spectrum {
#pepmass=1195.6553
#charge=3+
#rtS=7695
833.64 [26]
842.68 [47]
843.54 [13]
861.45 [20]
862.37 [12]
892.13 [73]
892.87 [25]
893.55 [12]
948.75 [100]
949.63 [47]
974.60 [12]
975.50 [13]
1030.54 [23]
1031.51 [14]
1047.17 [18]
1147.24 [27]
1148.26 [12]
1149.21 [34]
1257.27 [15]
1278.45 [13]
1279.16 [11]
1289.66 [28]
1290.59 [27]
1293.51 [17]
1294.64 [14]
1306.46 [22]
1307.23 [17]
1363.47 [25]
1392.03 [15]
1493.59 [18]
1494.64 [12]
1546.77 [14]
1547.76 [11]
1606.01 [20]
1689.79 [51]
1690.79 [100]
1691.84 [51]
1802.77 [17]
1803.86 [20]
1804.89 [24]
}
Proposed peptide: [TMT6plex]-TLTGTVIDSGDGVTHVIPVAEGYVIGSC[Nethylmaleimide]IK[TMT6plex] 90%
Mods: a TMT 6/10/11-plex tag on the N-terminus, N-ethylmaleimide on C28 and a TMT 6/10/11-plex tag on K30; Elemental formula: C154[13C]8H264N36[15N]2O50S; Calculated monoisotopic mass: 3583.9213 Da; Precursor error: +6.3 ppm; From protein: Actin-related protein 3 (Actr3, Q99JY9); Organism: Mus musculus; Measured neutral mass: 3583.944 Da; Order taken from the database: T1-V6, I7-D8, S9-D11, G12-T14, P18-V19, A20-E21, G22-V24, G26-K30
Peaks accounted for: b17++ 948.75, b16++ 892.13, y13 1689.79, b15++ 842.68, b11 1289.66, b11 isotope 1290.59, b8 1030.54, b24++ 1306.46, y14 isotope 1803.86, y5 861.45, y11 1493.59, y14 1802.77, y9 1293.51, y24++ 1392.03, b8 isotope 1031.51, y9 isotope 1294.64, b14 1546.77, y22++ 1278.45, y11 isotope 1494.64, y5 isotope 862.37, y6 974.60, b14 isotope 1547.76

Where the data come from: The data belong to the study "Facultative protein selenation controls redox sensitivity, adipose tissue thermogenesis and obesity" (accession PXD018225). Sample organism: Mus musculus. Cleaved with trypsin. For these measurements the instrument was LTQ Orbitrap Velos and fragmentation was done by CID. The fragment scans are low resolution (about ±0.5 m/z).